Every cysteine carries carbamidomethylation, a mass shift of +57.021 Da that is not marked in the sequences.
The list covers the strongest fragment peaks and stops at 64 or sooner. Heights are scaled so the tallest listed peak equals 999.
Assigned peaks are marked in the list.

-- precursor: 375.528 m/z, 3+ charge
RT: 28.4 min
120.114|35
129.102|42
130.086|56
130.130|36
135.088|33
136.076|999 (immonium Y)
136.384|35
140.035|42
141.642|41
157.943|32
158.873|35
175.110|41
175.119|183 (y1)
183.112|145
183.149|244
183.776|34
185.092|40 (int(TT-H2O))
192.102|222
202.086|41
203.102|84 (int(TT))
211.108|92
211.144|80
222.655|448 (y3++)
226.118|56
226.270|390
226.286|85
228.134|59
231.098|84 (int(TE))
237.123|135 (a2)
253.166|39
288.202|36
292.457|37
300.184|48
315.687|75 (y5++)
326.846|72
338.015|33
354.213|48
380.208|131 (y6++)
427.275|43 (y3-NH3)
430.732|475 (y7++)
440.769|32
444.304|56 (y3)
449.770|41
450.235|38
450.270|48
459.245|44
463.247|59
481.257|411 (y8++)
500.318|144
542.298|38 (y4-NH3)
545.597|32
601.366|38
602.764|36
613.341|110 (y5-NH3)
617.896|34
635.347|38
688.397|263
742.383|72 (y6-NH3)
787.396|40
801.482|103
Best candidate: YTTEADLRR, probability 99%
Chemical formula: C47H77N15O17; Matched intensity: 52%; Cleavages seen: 6 of 8; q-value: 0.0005; Source protein: Uncharacterized protein (CHLRE_12g493950v5, A8JDP6); Neutral mass: 1123.562 Da; Order not shown by the fragments: A5-D6, L7-R8

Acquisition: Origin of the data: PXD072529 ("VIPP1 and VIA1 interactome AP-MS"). Species in the dataset: Synechocystis sp. PCC 6803 and Chlamydomonas reinhardtii. The digestion used trypsin. The peptide ions were fragmented by HCD.